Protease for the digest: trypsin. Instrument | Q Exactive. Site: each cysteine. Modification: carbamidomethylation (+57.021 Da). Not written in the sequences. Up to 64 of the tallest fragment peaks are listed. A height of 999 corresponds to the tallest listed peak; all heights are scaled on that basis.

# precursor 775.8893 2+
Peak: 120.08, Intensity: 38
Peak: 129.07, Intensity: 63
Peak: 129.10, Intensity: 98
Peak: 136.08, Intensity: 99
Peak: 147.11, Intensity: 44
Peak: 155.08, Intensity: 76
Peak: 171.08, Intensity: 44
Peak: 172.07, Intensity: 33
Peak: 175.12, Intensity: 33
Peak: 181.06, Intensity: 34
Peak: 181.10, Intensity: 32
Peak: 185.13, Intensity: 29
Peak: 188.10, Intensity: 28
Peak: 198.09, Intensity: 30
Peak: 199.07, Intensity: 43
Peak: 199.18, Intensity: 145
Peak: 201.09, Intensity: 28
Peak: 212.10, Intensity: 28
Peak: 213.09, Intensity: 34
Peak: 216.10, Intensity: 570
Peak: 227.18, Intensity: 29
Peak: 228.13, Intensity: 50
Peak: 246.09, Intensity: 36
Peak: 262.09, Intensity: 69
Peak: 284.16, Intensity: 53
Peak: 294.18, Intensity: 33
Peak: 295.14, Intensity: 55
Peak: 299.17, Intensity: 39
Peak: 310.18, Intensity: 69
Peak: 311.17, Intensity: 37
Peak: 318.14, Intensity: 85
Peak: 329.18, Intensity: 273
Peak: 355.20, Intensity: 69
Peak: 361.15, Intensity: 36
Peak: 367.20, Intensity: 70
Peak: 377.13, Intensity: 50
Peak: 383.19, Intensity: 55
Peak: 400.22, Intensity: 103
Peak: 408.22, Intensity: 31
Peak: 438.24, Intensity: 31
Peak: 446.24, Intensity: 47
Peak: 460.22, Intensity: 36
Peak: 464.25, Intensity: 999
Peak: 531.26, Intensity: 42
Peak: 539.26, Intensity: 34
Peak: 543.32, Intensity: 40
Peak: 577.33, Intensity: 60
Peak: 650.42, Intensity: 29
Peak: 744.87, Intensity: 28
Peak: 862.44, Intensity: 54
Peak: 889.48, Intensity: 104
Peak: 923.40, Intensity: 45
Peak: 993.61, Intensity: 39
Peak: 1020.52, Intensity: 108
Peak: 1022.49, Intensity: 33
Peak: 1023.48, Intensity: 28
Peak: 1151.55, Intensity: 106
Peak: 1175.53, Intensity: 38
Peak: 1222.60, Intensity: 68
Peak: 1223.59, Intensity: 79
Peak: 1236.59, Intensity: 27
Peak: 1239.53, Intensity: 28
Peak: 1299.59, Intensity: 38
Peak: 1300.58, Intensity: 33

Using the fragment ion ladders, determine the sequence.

The uncharged mass of the precursor at m/z 775.8893 (2+) is 1549.764 Da.

y ladder, read from the C-terminal end, beginning with water plus a proton (19.018):
y1 147.11: +128.09 = K
y2 310.18: +163.07 = Y
y3 367.20: +57.02 = G
y4 464.25: +97.05 = P
y5 577.33: +113.08 = L/I
y? 889.48: +312.15 = unidentified residues
y? 1020.52: +131.04 = M
y? 1151.55: +131.03 = M
y? 1222.60: +71.05 = A
Delta mass, final y ion to intact peptide (MH+): 328.17 = unidentified residues

b-ion series, N-terminus onward, starting at 1.007 (a proton):
b2 216.10: +215.09 = a gap, perhaps N + T, or Q + S
b3 329.18: +113.08 = L/I
b4 400.22: +71.04 = A
b5 531.26: +131.04 = M

So far the sequence reads [215.09 Da]LAMM[312.15 Da]LPGYK, with masses in place of the unread parts. L = Leu or Ile.

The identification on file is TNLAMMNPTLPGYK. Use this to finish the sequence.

The gap of 215.09 is TN, calculated 215.091.
The gap of 312.15 is NPT, calculated 312.143.
Peptide mass: 1549.763 Da (calculated).

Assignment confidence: 0.99
Ions assigned: y1+ = 147.11, y2+ = 310.18, y3+ = 367.20, y4+ = 464.25, y5+ = 577.33, y8+ = 889.48, y9+ = 1020.52, y10+ = 1151.55, y11+ = 1222.60, b2+ = 216.10, b3+ = 329.18, b4+ = 400.22, b5+ = 531.26, y1-H2O+ = 129.10, b2-H2O+ = 198.09, b2-NH3+ = 199.07, b3-H2O+ = 311.17, b4-NH3+ = 383.19, b12-H2O+ = 1223.59, a2+ = 188.10, int(PG) = 155.08, int(LA) = 185.13, int(NP) = 212.10, int(NL) = 228.13, int(MN) = 246.09, int(NLA) = 299.17, int(PGY) = 318.14, int(MMN) = 377.13, Y immonium = 136.08